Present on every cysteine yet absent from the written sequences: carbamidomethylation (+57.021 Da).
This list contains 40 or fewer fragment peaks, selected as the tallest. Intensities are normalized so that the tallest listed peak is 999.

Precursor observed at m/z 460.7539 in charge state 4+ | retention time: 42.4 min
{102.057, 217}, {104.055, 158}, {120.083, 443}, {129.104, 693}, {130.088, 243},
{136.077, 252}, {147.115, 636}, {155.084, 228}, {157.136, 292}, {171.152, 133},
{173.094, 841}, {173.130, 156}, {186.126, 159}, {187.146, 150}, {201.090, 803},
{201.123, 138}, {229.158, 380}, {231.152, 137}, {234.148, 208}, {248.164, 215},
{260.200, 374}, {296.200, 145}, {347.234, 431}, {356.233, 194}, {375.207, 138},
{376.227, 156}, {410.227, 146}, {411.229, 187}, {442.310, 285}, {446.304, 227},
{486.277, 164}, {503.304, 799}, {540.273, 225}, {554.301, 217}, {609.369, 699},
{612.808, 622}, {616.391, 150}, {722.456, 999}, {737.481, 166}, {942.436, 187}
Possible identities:
  KNIFIPGKGDVMEYTK [high]
PTMs: none | Bonds covered: 8 of 15 | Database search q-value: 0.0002 | Source protein: Ribonuclease J (rnj, A0AAW9K6W0) | Measured neutral mass: 1838.986 Da
Assignments: b4 at 503.30, y1-H2O at 129.10, y1 at 147.12, y11(2+) at 612.81, imm F at 120.08, imm Y at 136.08, y1-NH3 at 130.09, y4 at 540.27, int PGKGDV at 554.30, imm E at 102.06, y2 at 248.16, b3 at 356.23, y3 at 411.23, y8 at 942.44, b4-NH3 at 486.28, imm M at 104.06, b5 at 616.39, int NIF at 375.21

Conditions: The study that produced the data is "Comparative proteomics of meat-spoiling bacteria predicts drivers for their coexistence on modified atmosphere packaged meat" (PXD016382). Recorded for this sample: material: bacterial cells; medium: meat simulation medium; time: exponential growth phase. Proteins were cut into peptides with trypsin. Measured on Q Exactive HF-X (HCD).